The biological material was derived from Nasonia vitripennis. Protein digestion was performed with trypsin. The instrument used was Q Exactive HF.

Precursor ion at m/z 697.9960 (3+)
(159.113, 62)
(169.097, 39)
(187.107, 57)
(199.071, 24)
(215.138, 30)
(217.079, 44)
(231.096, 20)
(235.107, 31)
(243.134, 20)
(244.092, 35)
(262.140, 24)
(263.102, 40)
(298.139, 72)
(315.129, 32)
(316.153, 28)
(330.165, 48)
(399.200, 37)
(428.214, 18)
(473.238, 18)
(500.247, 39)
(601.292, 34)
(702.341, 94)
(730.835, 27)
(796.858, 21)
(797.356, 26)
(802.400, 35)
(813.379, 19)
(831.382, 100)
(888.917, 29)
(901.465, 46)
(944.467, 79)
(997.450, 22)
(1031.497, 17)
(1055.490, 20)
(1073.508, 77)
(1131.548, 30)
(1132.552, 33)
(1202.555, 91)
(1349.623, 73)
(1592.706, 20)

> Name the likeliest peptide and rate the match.
- VSELADQFEELETTTHDK (0.99)

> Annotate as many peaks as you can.
a2+ at 159.113, b2-H2O+ at 169.097, b2+ at 187.107, internal EL-CO at 215.138, internal ET at 231.096, internal EL at 243.134, internal DQ at 244.092, y2+ at 262.140, b3-H2O+ at 298.139, internal ADQ at 315.129, b3+ at 316.153, internal SEL at 330.165, y3+ at 399.200, internal LADQ at 428.214, y4+ at 500.247, y5+ at 601.292, y6+ at 702.341, y12-NH3++ at 730.835, y13++ at 796.858, y13++ 13C at 797.356, y7-H2O+ at 813.379, y7+ at 831.382, y15++ at 888.917, y8+ at 944.467, y9-H2O+ at 1055.490, y9+ at 1073.508, y10+ at 1202.555, y11+ at 1349.623

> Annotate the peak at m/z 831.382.
Ion y7+ is the peak at m/z 831.382: the last 7 residues (ETTTHDK), charge 1+.

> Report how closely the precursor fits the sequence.
With a calculated m/z of 697.9954, the error comes to +0.8 ppm.

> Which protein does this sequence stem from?
Spectrin beta chain (A0A7M7QIP2), residues 1353 to 1370 (shared; other genes: 8).